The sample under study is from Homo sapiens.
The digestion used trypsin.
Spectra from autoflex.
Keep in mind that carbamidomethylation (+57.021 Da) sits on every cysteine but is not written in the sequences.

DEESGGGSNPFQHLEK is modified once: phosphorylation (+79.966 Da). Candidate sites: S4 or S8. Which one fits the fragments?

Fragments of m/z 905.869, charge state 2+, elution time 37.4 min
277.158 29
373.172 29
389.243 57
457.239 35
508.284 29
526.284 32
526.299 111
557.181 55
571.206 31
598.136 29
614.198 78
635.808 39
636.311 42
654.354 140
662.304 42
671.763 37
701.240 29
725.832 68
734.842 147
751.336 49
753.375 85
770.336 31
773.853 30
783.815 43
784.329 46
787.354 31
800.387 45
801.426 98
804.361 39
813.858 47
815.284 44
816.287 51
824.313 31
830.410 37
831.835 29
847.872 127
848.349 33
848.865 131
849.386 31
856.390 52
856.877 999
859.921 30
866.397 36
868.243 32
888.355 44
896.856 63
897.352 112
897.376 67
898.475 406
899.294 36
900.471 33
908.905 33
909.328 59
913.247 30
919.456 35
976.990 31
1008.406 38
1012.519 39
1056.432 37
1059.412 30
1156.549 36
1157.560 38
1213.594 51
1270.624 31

Modification site S4, peptide DEES[Phospho]GGGSNPFQHLEK. The signal assigned to y12²⁺ at 635.808, y11 at 1213.594 and y12 at 1270.624 is compatible with S4 and not with S8.

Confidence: high
Interpreted peaks: 389.243 = y3 +LEK | 526.299 = y4 +H | 654.354 = y5 +Q | 801.426 = y6 +F | 898.475 = y7 +P | 1012.519 = y8 +N | 1213.594 = y11 +GGS | 1270.624 = y12 +G | 635.808 = y12²⁺ | 848.349 = y15²⁺ +EES[Phospho] | 598.136 = b5 | 913.247 = b9 | 508.284 = y4-H2O | 734.842 = y14-H3PO4²⁺ | 557.181 = b6-H3PO4 | 614.198 = b7-H3PO4 | 701.240 = b8-H3PO4 | 815.284 = b9-H3PO4 | 1059.412 = b11-H3PO4 | 783.815 = b15-H3PO4²⁺ | 824.313 = b15-NH3²⁺ | 856.877 = prec-H3PO4²⁺ | 896.856 = prec-H2O²⁺ | 897.352 = prec-NH3²⁺ | 636.311 = y12²⁺+i